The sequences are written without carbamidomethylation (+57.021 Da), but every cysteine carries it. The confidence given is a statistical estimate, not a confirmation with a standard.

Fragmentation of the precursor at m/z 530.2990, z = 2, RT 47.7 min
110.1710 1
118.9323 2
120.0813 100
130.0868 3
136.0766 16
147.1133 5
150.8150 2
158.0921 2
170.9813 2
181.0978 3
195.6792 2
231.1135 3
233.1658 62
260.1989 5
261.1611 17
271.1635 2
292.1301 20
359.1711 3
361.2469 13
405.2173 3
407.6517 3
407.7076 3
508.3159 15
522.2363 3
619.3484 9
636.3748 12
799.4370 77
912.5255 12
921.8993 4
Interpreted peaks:
y1	147.1133
y2	260.1989
y3	361.2469
y4	508.3159
y5	636.3748
y6	799.4370
y7	912.5255
b2	261.1611
y1-NH3	130.0868
y5-NH3	619.3484
a2	233.1658
internal-YQ	292.1301
internal-LYQ	405.2173
imm. F	120.0813
imm. Y	136.0766
Potential peptides:
1. FLYQFTLK - 99%
PTMs: none
From protein: Alpha-1,4-N-acetylglucosaminyltransferase (A4GNT, Q9UNA3)
Organism: Homo sapiens
Stretches of unproven order: none

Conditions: This one is from Homo sapiens. The method of fragmentation was HCD.